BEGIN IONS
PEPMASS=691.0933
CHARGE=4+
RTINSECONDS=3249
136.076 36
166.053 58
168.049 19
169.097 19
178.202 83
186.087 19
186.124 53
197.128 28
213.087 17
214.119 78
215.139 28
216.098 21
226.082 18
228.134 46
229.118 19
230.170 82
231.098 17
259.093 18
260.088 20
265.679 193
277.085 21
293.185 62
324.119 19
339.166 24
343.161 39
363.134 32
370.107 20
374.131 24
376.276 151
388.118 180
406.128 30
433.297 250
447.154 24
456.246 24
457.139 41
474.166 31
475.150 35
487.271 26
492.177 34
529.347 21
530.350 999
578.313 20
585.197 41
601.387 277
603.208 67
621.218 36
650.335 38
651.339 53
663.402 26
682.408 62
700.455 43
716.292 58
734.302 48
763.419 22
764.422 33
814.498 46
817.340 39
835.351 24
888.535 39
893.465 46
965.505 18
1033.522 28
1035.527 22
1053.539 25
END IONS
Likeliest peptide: EEM[+15.9949]SQLTGQNSGDVNVEINVAPGK[+229.1629]
P(correct): 90%
PTMs: oxidation on M3 and a TMT 6/10/11-plex tag on K24 | Chemical formula: C111[13C]4H190N31[15N]O44S | Calculated mass: 2760.3439 Da | Bonds covered: 11 of 23 | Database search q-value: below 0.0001 | Protein: Keratin, type I cytoskeletal 9 (KRT9, P35527) | Neutral mass: 2760.344 Da
Interpreted peaks: internal-AP = 169.10; internal-GQ = 186.09; internal-VN-CO = 186.12; internal-LT-H2O = 197.13; internal-VN = 214.12; internal-LT = 215.14; internal-SQ = 216.10; internal-IN = 228.13; internal-VE = 229.12; tag ion = 230.17; a2+ = 231.10; b2+ = 259.09; internal-SGD = 260.09; y3++ = 265.68; internal-EM[+15.9949] = 277.09; internal-NVE = 343.16; internal-M[+15.9949]SQ = 363.13; internal-NSGD = 374.13; y1+ = 376.28; b3-H2O+ = 388.12; b3+ = 406.13; y2+ = 433.30; internal-NVEI = 456.25; b4-H2O+ = 475.15; internal-EM[+15.9949]SQ = 492.18; y3+ = 530.35; y4+ = 601.39; b5-H2O+ = 603.21; b5+ = 621.22; y5+ = 700.46; b6-H2O+ = 716.29; b6+ = 734.30; y6+ = 814.50; b7-H2O+ = 817.34; b7+ = 835.35

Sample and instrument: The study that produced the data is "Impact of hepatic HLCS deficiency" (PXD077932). The material is from Mus musculus. The sample: run type: fraction series; material: liver; genotype: Hlcs floxed; time: 24 h fasted; tmt mix: eGFP-injected control and iCre-injected Hlcs liver knockout; fraction: 12. Peptides were generated by digestion with trypsin. Mass spectrometer: Orbitrap Fusion Lumos. Fragmentation method: HCD.